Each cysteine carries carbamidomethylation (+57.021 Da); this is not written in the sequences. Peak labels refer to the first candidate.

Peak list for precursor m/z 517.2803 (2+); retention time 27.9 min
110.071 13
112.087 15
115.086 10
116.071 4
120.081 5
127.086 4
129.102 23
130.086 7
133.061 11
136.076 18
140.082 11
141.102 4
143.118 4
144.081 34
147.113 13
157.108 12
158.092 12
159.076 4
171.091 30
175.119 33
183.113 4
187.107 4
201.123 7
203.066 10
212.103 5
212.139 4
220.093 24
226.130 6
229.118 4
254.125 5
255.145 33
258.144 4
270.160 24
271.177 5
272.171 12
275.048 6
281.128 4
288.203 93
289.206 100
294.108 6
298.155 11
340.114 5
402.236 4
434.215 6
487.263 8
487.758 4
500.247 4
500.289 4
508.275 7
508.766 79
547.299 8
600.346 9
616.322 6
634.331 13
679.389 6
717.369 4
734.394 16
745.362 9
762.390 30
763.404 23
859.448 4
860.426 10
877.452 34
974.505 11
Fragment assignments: 175.12: y(1); 272.17: y(2); 487.26: y(4); 600.35: y(5); 763.40: y(6); 877.45: y(7); 434.22: b(3); 547.30: b(4); 634.33: b(5); 762.39: b(6); 859.45: b(7); 157.11: y(1)-H2O; 158.09: y(1)-NH3; 255.15: y(2)-NH3; 860.43: y(7)-NH3; 254.13: b(2)-NH3; 616.32: b(5)-H2O; 745.36: b(6)-NH3; 734.39: a(6); 508.28: parent-H2O++; 508.77: parent-NH3++; 112.09: imm. R-NH3; 136.08: imm. Y
Likeliest peptide: RNYLSQPR
Certainty: 99%
Error: -0.4 ppm
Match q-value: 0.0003
Source protein: V-type proton ATPase subunit B, brain isoform (ATP6V1B2, P31408)
Protein's organism: Bos taurus
Precursor neutral mass: 1032.546 Da
Specificity: one end was not made by the enzyme
Order taken from the database: none

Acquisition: Origin (species): Bos taurus. Conditions of this sample: material: rod outer segment membranes. The proteins were cleaved with trypsin. Instrument: Orbitrap Exploris 480, HCD.